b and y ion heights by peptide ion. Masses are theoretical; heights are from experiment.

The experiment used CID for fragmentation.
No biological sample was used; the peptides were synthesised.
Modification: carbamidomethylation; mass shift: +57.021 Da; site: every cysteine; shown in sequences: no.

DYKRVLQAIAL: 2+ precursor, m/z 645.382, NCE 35
"203.139","2" [y2] "279.098","2" [b2] "316.223","1" [y3] "387.260","2" [y4] "388.227","2" [b6^2]
"452.256","8" [b7^2] "487.775","24" [b8^2] "506.337","4" [y9^2] "515.319","6" [y5] "544.317","100" [b9^2]
"563.294","6" [b4] "579.835","32" [b10^2] "587.869","17" [y10^2] "628.403","3" [y6] "662.362","5" [b5]
"775.446","16" [b6] "883.572","4" [y8] "903.505","19" [b7] "974.542","13" [b8] "1011.667","1" [y9]
"1087.626","7" [b9]

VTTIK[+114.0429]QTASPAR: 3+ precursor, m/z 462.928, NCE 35
"201.123","14" [b2] "215.624","1" [y4^2] "246.156","3" [y2] "301.666","2" [y6^2] "302.171","2" [b3]
"329.200","2" [b5^2] "343.209","15" [y3] "365.696","4" [y7^2] "393.229","5" [b6^2] "415.255","7" [b4]
"430.241","43" [y4] "443.753","27" [b7^2] "479.272","7" [b8^2] "486.765","14" [y8^2] "501.278","22" [y5]
"522.788","15" [b9^2] "543.307","16" [y9^2] "571.314","2" [b10^2] "593.831","100" [y10^2] "602.326","11" [y6]
"606.833","1" [b11^2] "644.354","14" [y11^2] "657.393","5" [b5] "730.384","1" [y7] "785.452","2" [b6]

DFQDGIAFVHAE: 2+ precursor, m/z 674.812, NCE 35
"219.098","5" [y2] "263.103","4" [b2] "356.156","56" [y3] "391.161","8" [b3] "455.225","48" [y4]
"506.188","13" [b4] "543.764","34" [y10^2] "563.210","13" [b5] "565.767","6" [b10^2] "601.285","42" [b11^2]
"602.293","100" [y5] "617.299","7" [y11^2] "747.331","53" [b7] "786.414","8" [y7] "843.436","24" [y8]
"894.399","20" [b8] "958.463","27" [y9] "993.468","51" [b9] "1086.521","6" [y10] "1130.526","10" [b10]
"1201.564","9" [b11]

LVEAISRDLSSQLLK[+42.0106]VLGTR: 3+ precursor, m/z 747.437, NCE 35
"276.167","10" [y2] "333.188","35" [y3] "358.227","2" [y6^2] "414.769","1" [y7^2] "446.272","16" [y4]
"471.311","2" [y8^2] "526.324","3" [b5] "542.803","2" [b10^2] "545.341","16" [y5] "578.856","2" [y10^2]
"613.356","2" [b6] "650.349","8" [b12^2] "678.914","2" [y12^2] "706.891","17" [b13^2] "715.446","17" [y6]
"736.428","3" [y13^2] "763.433","5" [b14^2] "769.457","2" [b7] "814.478","2" [y14^2] "828.530","10" [y7]
"848.486","46" [b15^2] "857.994","1" [y15^2] "884.484","8" [b8] "898.020","100" [b16^2] "914.536","3" [y16^2]
"941.614","3" [y8] "950.055","3" [y17^2] "954.562","99" [b17^2] "983.073","44" [b18^2] "997.568","6" [b9]
"1014.576","4" [y18^2] "1033.596","12" [b19^2] "1064.110","1" [y19^2] "1069.673","2" [y9] "1084.600","2" [b10]
"1299.690","1" [b12] "1412.774","3" [b13] "1525.858","3" [b14]

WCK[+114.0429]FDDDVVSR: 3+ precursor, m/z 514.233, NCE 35
"175.119","3" [y1] "230.648","2" [y4^2] "262.151","15" [y2] "288.161","1" [y5^2] "345.674","2" [y6^2]
"347.117","8" [b2] "361.219","100" [y3] "368.665","2" [b4^2] "403.188","3" [y7^2] "426.179","15" [b5^2]
"460.288","28" [y4] "476.722","15" [y8^2] "483.692","11" [b6^2] "541.206","14" [b7^2] "575.315","17" [y5]
"589.255","7" [b3] "590.740","45" [b8^2] "597.791","20" [y9^2] "640.274","7" [b9^2] "677.806","8" [y10^2]
"683.790","1" [b10^2] "690.342","16" [y6] "736.324","3" [b4] "805.369","5" [y7] "851.350","3" [b5]
"966.377","2" [b6] "1081.404","3" [b7]

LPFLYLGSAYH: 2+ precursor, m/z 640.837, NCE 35
"319.140","22" [y2] "358.213","33" [b3] "390.177","7" [y3] "471.297","24" [b4] "534.231","100" [y5]
"535.769","83" [y9^2] "584.295","80" [y10^2] "634.360","18" [b5] "647.315","22" [y6] "747.444","54" [b6]
"810.378","74" [y7] "923.462","34" [y8] "1070.531","48" [y9] "1167.583","13" [y10]

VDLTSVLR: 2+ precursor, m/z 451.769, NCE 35
"175.119","18" [y1] "215.103","43" [b2] "288.203","13" [y2] "328.187","22" [b3] "344.721","16" [y6^2]
"387.271","18" [y3] "402.235","4" [y7^2] "429.234","36" [b4] "474.303","82" [y4] "516.266","5" [b5]
"575.351","72" [y5] "615.335","5" [b6] "688.435","100" [y6] "728.419","5" [b7] "803.462","14" [y7]

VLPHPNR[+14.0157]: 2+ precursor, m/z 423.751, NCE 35
"213.160","4" [b2] "269.148","2" [y4^2] "317.675","100" [y5^2] "374.217","3" [y6^2] "400.230","15" [y3]
"447.271","2" [b4] "537.289","2" [y4] "634.342","19" [y5]

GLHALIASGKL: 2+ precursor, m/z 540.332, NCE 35
"260.197","3" [y2] "308.172","21" [b3] "317.218","5" [y3] "351.231","6" [y7^2] "379.209","17" [b4]
"404.250","13" [y4] "410.737","1" [b9^2] "455.279","100" [y9^2] "475.287","61" [y5] "492.293","25" [b5]
"511.821","6" [y10^2] "588.372","21" [y6] "605.377","29" [b6] "676.414","26" [b7] "701.456","29" [y7]
"763.446","18" [b8] "772.493","39" [y8] "820.468","14" [b9] "909.552","4" [y9] "948.562","4" [b10]

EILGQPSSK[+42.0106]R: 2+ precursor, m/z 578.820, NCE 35
"243.134","5" [b2] "308.674","1" [y5^2] "345.224","1" [y2] "356.218","4" [b3] "401.214","2" [y7^2]
"413.239","2" [b4] "432.257","3" [y3] "457.756","23" [y8^2] "514.298","2" [y9^2] "519.289","2" [y4]
"541.298","26" [b5] "616.341","100" [y5] "744.400","5" [y6] "801.421","18" [y7] "914.505","7" [y8]

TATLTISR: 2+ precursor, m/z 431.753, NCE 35
"173.092","33" [b2] "175.119","3" [y1] "238.645","1" [y4^2] "262.151","12" [y2] "274.140","12" [b3]
"345.711","21" [y6^2] "375.235","27" [y3] "381.229","4" [y7^2] "387.224","19" [b4] "476.283","45" [y4]
"488.271","8" [b5] "589.367","27" [y5] "601.356","5" [b6] "688.388","3" [b7] "690.414","100" [y6]
"761.452","2" [y7]

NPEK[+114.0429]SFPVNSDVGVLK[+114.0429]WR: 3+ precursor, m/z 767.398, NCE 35
"341.146","4" [b3] "358.714","4" [y4^2] "361.198","32" [y2] "408.248","3" [y5^2] "436.759","8" [y6^2]
"457.722","2" [b7^2] "486.293","12" [y7^2] "507.256","3" [b8^2] "543.806","3" [y8^2] "564.278","4" [b9^2]
"583.283","8" [b4] "587.322","4" [y9^2] "603.336","59" [y3] "607.794","4" [b10^2] "644.344","13" [y10^2]
"665.307","27" [b11^2] "670.315","9" [b5] "693.878","5" [y11^2] "714.841","18" [b12^2] "716.420","76" [y4]
"742.404","33" [y12^2] "743.352","33" [b13^2] "792.886","14" [b14^2] "815.489","21" [y5] "815.939","22" [y13^2]
"817.384","29" [b6] "849.428","14" [b15^2] "859.455","25" [y14^2] "872.510","100" [y6] "914.437","2" [b7]
"970.497","34" [b16^2] "971.578","30" [y7] "980.524","18" [y15^2] "1013.505","14" [b8] "1045.045","3" [y16^2]
"1063.537","14" [b17^2] "1086.605","9" [y8] "1127.548","3" [b9] "1173.637","5" [y9] "1214.580","2" [b10]
"1287.680","5" [y10] "1329.607","5" [b11] "1428.675","3" [b12] "1485.697","1" [b13] "1584.765","2" [b14]

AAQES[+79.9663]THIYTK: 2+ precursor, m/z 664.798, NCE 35
"248.160","26" [y2] "271.140","7" [b3] "381.711","1" [y6^2] "400.183","8" [b4] "403.147","2" [b7^2]
"411.224","100" [y3] "459.689","2" [b8^2] "465.210","3" [y7^2] "524.308","28" [y4] "541.221","3" [b9^2]
"567.181","6" [b5] "591.745","11" [b10^2] "593.761","5" [y9^2] "629.279","20" [y10^2] "762.414","10" [y6]
"805.288","17" [b7] "918.372","38" [b8] "929.413","20" [y7] "1058.455","11" [y8] "1081.435","36" [b9]
"1182.483","21" [b10]